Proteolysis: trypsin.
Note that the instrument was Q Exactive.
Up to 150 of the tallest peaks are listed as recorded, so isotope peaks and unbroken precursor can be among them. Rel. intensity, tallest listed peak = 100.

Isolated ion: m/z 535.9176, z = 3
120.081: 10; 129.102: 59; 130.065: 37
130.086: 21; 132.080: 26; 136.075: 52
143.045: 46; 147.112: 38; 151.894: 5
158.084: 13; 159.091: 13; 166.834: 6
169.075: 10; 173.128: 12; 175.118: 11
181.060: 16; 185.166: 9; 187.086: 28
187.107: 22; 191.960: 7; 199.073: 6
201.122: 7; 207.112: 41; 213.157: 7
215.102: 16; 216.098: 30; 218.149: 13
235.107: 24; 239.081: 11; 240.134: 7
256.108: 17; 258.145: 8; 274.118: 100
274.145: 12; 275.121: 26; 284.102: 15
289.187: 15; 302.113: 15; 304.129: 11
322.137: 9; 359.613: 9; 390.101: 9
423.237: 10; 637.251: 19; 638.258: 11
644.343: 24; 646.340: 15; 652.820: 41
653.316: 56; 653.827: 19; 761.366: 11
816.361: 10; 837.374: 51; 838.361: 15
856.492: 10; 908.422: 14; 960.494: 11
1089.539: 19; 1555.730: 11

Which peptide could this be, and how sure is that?
DWSQEDAKEVEAAK
Match probability: 99%

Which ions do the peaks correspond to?
129.102 y1-H2O; 130.086 y1-NH3; 147.112 y1; 159.091 Imm-W; 201.122 y2-NH3; 218.149 y2; 274.118 a2; 275.121 a2 13C; 284.102 b2-H2O; 289.187 y3; 302.113 b2; 423.237 y8²⁺; 646.340 y6; 652.820 y12²⁺; 653.316 y12²⁺ 13C; 960.494 y9; 1089.539 y10

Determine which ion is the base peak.
At m/z 274.118: a2, corresponding to the first 2 residues (DW), charge 1+, minus CO.